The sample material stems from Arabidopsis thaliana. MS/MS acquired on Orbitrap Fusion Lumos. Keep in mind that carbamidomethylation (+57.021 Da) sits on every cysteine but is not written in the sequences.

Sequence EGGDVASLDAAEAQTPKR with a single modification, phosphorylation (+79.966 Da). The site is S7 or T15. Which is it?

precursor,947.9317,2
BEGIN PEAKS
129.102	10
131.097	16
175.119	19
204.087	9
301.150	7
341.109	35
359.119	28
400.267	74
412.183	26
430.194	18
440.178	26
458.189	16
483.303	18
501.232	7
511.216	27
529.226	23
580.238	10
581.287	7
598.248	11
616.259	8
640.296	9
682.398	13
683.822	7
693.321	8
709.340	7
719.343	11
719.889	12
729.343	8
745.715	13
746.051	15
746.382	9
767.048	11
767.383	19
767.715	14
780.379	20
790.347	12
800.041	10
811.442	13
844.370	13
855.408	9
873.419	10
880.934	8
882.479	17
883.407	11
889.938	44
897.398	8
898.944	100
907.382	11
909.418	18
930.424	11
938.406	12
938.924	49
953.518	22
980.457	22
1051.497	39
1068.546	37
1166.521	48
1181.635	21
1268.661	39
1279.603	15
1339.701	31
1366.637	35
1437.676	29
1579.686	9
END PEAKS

The modification is on T15: EGGDVASLDAAEAQT[+79.9663]PKR. Placement on T15 fits y8 at 980.457, y9 at 1051.497 and y10 at 1166.521; placement on S7 does not.

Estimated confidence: 99%
Fragment matches: 175.119 y1, 341.109 b4-18, 359.119 b4, 400.267 y3, 430.194 a5, 440.178 b5-18, 458.189 b5, 483.303 y4-98, 501.232 a6, 511.216 b6-18, 529.226 b6, 581.287 y4, 598.248 b7-18, 616.259 b7, 682.398 y6-98, 683.822 y12^2, 709.340 y5, 719.343 y13^2, 719.889 y14-98^2, 729.343 b8, 780.379 y6, 811.442 y7-98, 844.370 b9, 882.479 y8-98, 883.407 y17^2, 897.398 b10-18, 898.944 precursor-98^2, 909.418 y7, 938.924 precursor-18^2, 953.518 y9-98, 980.457 y8, 1051.497 y9, 1068.546 y10-98, 1166.521 y10, 1181.635 y11-98, 1268.661 y12-98, 1279.603 y11, 1339.701 y13-98, 1366.637 y12, 1437.676 y13